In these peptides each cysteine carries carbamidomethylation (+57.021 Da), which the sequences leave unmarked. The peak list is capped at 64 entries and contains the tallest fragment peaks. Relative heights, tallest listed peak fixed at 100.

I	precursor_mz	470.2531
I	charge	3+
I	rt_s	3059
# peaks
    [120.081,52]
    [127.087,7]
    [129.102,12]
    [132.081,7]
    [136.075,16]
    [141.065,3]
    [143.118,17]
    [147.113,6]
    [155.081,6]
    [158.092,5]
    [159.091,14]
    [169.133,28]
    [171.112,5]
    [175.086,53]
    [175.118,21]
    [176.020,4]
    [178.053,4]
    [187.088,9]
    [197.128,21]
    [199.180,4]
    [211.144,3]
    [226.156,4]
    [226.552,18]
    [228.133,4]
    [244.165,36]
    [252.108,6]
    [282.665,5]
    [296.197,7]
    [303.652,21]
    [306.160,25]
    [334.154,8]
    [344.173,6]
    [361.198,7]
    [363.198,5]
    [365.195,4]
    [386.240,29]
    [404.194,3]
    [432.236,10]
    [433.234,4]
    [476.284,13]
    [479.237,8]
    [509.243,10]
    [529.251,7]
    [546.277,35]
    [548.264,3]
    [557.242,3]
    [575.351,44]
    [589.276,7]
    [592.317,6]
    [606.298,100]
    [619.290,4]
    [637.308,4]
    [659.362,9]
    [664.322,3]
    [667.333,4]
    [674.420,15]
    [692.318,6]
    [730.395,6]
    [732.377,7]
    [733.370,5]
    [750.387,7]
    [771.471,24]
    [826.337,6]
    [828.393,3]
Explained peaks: 175.12 (y1 +R), 361.20 (y2 +W), 432.24 (y3 +A), 546.28 (y4 +N), 659.36 (y5 +L), 730.40 (y6 +A), 228.13 (b2 +IN), 365.20 (b3 +H), 479.24 (b4 +N), 592.32 (b5 +L), 750.39 (b7 +SA), 158.09 (y1-17), 344.17 (y2-17), 529.25 (y4-17), 732.38 (b7-18), 733.37 (b7-17), 159.09 (W immonium)
Likeliest peptide: INHNLSALNAWR (very high, 99%)
Formula: C62H97N21O17
Calculated monoisotopic mass: 1407.7371 Da
Error: +0.2 ppm
Bond coverage: 10 of 11
Source protein: Flagellin (Ferpe_1852, H9UEF9)
Residues: 3-14

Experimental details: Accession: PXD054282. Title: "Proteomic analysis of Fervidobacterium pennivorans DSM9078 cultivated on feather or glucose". Sample origin: Fervidobacterium pennivorans DSM 9078. Conditions of this sample: strain: DSM 9078; genome: CP003260. Proteolysis was carried out with trypsin. The measurements were made on Orbitrap Exploris 480.